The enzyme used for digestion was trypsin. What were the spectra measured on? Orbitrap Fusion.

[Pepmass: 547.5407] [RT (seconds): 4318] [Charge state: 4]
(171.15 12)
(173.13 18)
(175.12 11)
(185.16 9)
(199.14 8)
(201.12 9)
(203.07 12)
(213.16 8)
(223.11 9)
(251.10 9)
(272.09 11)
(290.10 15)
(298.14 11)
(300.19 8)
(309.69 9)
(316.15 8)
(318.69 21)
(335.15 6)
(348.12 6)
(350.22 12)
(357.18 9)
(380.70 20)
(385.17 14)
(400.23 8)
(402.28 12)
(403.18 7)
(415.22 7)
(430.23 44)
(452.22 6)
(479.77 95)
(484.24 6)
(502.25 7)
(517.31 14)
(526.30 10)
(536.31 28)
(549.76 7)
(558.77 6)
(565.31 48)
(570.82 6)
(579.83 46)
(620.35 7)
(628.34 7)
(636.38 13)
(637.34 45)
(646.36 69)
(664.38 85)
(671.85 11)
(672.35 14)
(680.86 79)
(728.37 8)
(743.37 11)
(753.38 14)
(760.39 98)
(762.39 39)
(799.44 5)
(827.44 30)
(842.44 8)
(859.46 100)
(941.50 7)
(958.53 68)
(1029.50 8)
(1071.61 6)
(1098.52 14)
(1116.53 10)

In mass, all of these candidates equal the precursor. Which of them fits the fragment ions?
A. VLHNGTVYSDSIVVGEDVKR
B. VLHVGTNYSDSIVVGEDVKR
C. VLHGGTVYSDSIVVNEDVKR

Answer: C, VLHGGTVYSDSIVVNEDVKR. Compare the matched b and y ions: 6 for A, 6 for B and 23 for C.

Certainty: high, 99%
Assigned peaks:
175.12 y1+
402.28 y3+
517.31 y4+
760.39 y6+
380.70 y6++
859.46 y7+
430.23 y7++
958.53 y8+
479.77 y8++
1071.61 y9+
536.31 y9++
579.83 y10++
637.34 y11++
680.86 y12++
762.39 y13++
213.16 b2+
350.22 b3+
565.31 b6+
664.38 b7+
827.44 b8+
1029.50 b10+
1116.53 b11+
558.77 b11++
628.34 y5-H2O+
743.37 y6-NH3+
842.44 y7-NH3+
941.50 y8-NH3+
570.82 y10-H2O++
671.85 y12-H2O++
753.38 y13-H2O++
1098.52 b11-H2O+
549.76 b11-H2O++
185.16 a2+
636.38 a7+
799.44 a8+
171.15 internal VV-CO
173.13 internal TV-CO
199.14 internal VV
201.12 internal TV
203.07 internal SD
223.11 internal YS-CO
251.10 internal YS
272.09 internal SDS-H2O
290.10 internal SDS
298.14 internal DSI-H2O
300.19 internal SIV
316.15 internal DSI
403.18 internal SDSI
415.22 internal DSIV
672.35 y12-H2O++ 13C